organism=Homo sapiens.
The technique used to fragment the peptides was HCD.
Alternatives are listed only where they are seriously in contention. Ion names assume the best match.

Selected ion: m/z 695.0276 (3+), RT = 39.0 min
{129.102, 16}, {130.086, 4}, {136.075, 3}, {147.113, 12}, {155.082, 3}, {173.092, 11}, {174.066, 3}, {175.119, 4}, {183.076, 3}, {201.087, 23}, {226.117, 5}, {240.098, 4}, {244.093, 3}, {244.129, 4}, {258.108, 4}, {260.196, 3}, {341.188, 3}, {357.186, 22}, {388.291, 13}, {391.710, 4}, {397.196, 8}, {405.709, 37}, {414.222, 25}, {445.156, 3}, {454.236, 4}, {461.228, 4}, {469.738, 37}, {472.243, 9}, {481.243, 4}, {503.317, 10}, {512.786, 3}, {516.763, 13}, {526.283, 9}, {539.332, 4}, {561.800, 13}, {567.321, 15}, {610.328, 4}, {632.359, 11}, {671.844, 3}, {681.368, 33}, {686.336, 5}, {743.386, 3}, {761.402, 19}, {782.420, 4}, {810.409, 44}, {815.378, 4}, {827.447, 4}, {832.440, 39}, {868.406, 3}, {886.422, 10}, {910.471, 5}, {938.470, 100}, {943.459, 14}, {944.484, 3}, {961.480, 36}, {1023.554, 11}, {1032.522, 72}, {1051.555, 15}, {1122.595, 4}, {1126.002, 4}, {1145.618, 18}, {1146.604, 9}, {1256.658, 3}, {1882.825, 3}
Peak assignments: {"147.11": "y1 +K", "260.20": "y2 +I", "388.29": "y3 +K", "503.32": "y4 +D", "632.36": "y5 +E", "761.40": "y6 +E", "832.44": "y7 +A", "961.48": "y8 +E", "481.24": "y8++", "1032.52": "y9 +A", "516.76": "y9++", "1145.62": "y10 +I", "201.09": "b2 +AE", "357.19": "b3 +R", "454.24": "b4 +P", "567.32": "b5 +L", "681.37": "b6 +N", "341.19": "b6++", "810.41": "b7 +E", "405.71": "b7++", "938.47": "b8 +Q", "469.74": "b8++", "1051.56": "b9 +I", "526.28": "b9++", "1122.60": "b10 +A", "561.80": "b10++", "129.10": "y1-H2O", "130.09": "y1-NH3", "743.39": "y6-H2O", "943.46": "y8-H2O", "472.24": "y8-H2O++", "183.08": "b2-H2O", "397.20": "b7-NH3++", "461.23": "b8-NH3++", "173.09": "a2", "539.33": "a5", "782.42": "a7", "910.47": "a8", "1023.55": "a9", "240.10": "internal EQ-H2O", "244.09": "internal NE", "244.13": "internal DK", "258.11": "internal EQ", "445.16": "internal AEED"}
Rank 1: AERPLNEQIAEAEEDKIK (0.99)
Formula: C88H147N25O33
Monoisotopic mass: 2082.0593 Da
Error: +0.8 ppm
Bond coverage: 16 of 17
Source protein: Secretogranin-3 (SCG3, Q8WXD2)
Protein positions: 38-55
Order not fixed by the main ion series: A1-E2